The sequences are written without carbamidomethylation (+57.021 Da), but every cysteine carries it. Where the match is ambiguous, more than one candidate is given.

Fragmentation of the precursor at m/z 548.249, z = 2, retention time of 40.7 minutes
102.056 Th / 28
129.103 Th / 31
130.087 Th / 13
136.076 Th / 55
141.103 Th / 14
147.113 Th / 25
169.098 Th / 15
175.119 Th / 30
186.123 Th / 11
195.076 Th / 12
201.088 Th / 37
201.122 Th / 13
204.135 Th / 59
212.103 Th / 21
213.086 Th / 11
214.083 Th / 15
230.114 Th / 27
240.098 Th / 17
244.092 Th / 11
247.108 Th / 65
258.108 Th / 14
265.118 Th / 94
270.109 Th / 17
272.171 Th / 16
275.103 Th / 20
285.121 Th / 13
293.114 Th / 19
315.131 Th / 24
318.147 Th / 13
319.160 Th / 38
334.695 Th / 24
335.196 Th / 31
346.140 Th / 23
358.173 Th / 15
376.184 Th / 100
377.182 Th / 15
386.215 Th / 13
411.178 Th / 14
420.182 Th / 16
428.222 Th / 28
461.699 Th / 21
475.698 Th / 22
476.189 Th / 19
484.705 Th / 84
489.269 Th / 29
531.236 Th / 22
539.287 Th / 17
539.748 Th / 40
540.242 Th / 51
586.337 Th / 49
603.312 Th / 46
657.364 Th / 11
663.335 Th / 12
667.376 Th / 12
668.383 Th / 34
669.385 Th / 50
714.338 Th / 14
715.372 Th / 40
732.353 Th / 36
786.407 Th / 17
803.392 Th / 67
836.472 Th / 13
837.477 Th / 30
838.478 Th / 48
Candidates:
* EYAENIGDGK (99%)
Intensity explained: 41%; Cleavages seen: 8 of 9; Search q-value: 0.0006; Precursor neutral mass: 1094.483 Da; Order taken from the database: E1-Y2
Labelled peaks:
102.056,a1
129.103,y1-H2O
130.087,y1-NH3
136.076,immonium Y
147.113,y1
186.123,y2-H2O
204.135,y2
265.118,a2
275.103,b2-H2O
293.114,b2
315.131,internal AEN
319.160,y3
346.140,b3-H2O
358.173,y4-H2O
376.184,y4
489.269,y5
603.312,y6
714.338,y7-H2O
732.353,y7
803.392,y8

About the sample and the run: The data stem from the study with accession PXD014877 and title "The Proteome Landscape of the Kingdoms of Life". Recorded for this sample: organism: Gallus gallus; fraction: high-pH fraction 7. The protease used was trypsin. Instrument = Q Exactive; fragmentation = HCD.